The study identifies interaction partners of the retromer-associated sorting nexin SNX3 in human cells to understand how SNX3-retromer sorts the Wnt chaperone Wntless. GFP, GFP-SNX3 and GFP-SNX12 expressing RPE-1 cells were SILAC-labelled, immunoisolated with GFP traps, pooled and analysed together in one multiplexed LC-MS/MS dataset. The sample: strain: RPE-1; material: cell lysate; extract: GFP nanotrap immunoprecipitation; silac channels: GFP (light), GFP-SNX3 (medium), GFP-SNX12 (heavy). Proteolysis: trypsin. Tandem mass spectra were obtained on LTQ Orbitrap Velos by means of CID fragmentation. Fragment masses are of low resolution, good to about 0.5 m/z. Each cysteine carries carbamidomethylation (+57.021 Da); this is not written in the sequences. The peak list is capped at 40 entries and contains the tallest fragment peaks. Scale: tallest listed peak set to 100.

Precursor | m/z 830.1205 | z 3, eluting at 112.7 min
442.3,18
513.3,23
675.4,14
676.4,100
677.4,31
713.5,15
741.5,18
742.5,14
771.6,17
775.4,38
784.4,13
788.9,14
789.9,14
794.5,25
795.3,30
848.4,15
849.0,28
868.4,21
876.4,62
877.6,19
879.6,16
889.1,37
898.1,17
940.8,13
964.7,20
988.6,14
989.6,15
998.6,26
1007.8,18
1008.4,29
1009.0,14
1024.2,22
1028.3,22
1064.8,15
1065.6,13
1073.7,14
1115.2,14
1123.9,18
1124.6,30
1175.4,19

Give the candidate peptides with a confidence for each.
STATISGLK(+8.01)PGVDYTITVYAVTGR(+10.01) [99%]

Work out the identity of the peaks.
ion	m/z
y6	676.4
y8	876.4
y7	775.4
y6 isotope	677.4
y5	513.3
b20²⁺	1024.2
y18²⁺ or b10	964.7
y8 isotope	877.6
b15-H2O²⁺	741.5
y4	442.3
b18-H2O²⁺	898.1
y16²⁺	879.6
y20²⁺ or b21-H2O²⁺	1064.8
y9	989.6
b21²⁺	1073.7
b19²⁺	988.6
y21²⁺ or b22-H2O²⁺	1115.2

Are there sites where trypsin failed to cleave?
No.

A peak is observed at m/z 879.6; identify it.
The ion observed at m/z 879.6 is y16²⁺. It represents the last 16 residues (KPGVDYTITVYAVTGR), charge 2+.

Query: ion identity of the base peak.
It is y6 at m/z 676.4: the last 6 residues (YAVTGR), charge 1+.